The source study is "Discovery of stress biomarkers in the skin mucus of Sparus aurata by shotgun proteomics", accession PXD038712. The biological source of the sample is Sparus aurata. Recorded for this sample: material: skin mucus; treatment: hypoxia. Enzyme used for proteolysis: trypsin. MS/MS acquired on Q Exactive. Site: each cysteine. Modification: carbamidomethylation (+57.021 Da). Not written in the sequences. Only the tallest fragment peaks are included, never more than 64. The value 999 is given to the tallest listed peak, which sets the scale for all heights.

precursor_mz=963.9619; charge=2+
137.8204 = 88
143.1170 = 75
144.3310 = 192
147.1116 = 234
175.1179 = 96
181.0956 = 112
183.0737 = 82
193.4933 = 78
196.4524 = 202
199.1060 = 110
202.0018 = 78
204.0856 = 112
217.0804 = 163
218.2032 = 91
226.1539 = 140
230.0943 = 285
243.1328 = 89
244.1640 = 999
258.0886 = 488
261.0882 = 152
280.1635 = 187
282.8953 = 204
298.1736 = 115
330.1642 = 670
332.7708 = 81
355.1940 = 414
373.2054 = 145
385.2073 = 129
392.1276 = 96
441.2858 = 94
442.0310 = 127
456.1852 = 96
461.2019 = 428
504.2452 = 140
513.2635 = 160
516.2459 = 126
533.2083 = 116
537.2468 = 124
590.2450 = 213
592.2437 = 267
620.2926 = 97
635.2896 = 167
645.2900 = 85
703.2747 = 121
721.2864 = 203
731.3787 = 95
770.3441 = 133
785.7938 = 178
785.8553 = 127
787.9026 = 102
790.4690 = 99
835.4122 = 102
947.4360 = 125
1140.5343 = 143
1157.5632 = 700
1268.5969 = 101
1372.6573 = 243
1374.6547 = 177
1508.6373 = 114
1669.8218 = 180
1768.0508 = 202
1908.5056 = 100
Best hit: PCPTVSQPICANGNNAVK (good, 90%)
Monoisotopic mass: 1925.9088 Da; Mass error: +0.2 ppm; Matched intensity: 31%; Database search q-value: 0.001; Precursor neutral mass: 1925.909 Da
Labelled peaks:
y1: 147.1116
y9: 947.4360
y11: 1157.5632
y13: 1372.6573
y16: 1669.8218
y16^2+: 835.4122
b2: 258.0886
b4: 456.1852
b7: 770.3441
y11-NH3: 1140.5343
y12-NH3: 1268.5969
b5-H2O: 537.2468
a2: 230.0943
int. PTV-H2O: 280.1635
int. PTV: 298.1736
int. PTVS: 385.2073
int. PTVSQ: 513.2635